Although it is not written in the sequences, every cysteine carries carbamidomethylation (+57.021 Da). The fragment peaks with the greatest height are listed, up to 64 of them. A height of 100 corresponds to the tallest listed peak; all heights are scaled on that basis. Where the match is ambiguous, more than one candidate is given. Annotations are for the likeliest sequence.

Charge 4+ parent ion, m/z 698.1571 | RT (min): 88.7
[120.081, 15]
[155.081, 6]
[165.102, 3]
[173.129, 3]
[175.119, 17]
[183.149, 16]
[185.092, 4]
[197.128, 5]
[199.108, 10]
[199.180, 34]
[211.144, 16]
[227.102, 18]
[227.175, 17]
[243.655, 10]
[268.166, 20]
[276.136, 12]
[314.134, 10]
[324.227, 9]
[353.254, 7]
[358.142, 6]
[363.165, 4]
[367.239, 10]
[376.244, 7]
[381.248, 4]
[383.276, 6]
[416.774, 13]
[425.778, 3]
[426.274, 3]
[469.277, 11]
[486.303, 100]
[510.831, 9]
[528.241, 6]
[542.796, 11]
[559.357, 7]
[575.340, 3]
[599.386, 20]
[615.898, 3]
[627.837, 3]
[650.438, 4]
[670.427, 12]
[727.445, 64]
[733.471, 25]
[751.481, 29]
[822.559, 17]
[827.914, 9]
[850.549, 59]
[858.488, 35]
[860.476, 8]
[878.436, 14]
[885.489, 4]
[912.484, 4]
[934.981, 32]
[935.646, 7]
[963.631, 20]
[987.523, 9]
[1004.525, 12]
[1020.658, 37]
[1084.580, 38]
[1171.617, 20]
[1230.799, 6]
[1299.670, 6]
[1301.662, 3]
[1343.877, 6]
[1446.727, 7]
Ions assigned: {"175.12": "y1 +R", "486.30": "y4 +PTL", "243.66": "y4++", "599.39": "y5 +L", "670.43": "y6 +A", "727.45": "y7 +G", "858.49": "y8 +M", "987.52": "y9 +E", "1084.58": "y10 +P", "542.80": "y10++", "1171.62": "y11 +S", "1299.67": "y12 +Q", "1446.73": "y13 +F", "885.49": "y16++ +PLL", "227.18": "b2 +LI", "383.28": "b3 +R", "650.44": "b6 +PVA", "751.48": "b7 +T", "376.24": "b7++", "850.55": "b8 +V", "425.78": "b8++", "963.63": "b9 +L", "1020.66": "b10 +G", "510.83": "b10++", "559.36": "b11++ +P", "1230.80": "b12 +L", "615.90": "b12++", "1343.88": "b13 +L", "469.28": "y4-NH3", "733.47": "b7-H2O", "367.24": "b7-H2O++", "416.77": "b8-H2O++", "199.18": "a2", "822.56": "a8", "935.65": "a9", "155.08": "GP internal", "183.15": "PL-CO internal", "185.09": "SP internal", "197.13": "PV internal", "199.11": "PT internal", "211.14": "PL internal", "227.10": "PE internal", "268.17": "PVA internal", "276.14": "FQ internal", "314.13": "SPE internal", "324.23": "PLL internal", "358.14": "PEM internal", "363.17": "FQS internal", "381.25": "LGPL internal", "120.08": "Imm-F", "426.27": "b8++ isotope"}
ID: LIRPVATVLGPLLFQSPEMGALPTLR - high, 99%
Formula: C129H217N33O33S | Theoretical neutral mass: 2788.6037 Da | Bonds covered: 20 of 25 | Taxon: Mycobacterium tuberculosis | Measured neutral mass: 2788.599 Da | Order taken from the database: P4-A6, P23-L25

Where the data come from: Species sampled: Mycobacterium tuberculosis TBR27. Experimental condition: material: inner membrane domain fraction; medium: Middlebrook 7H9 with OADC. The proteins had been digested by trypsin. Analysis was carried out on Q Exactive.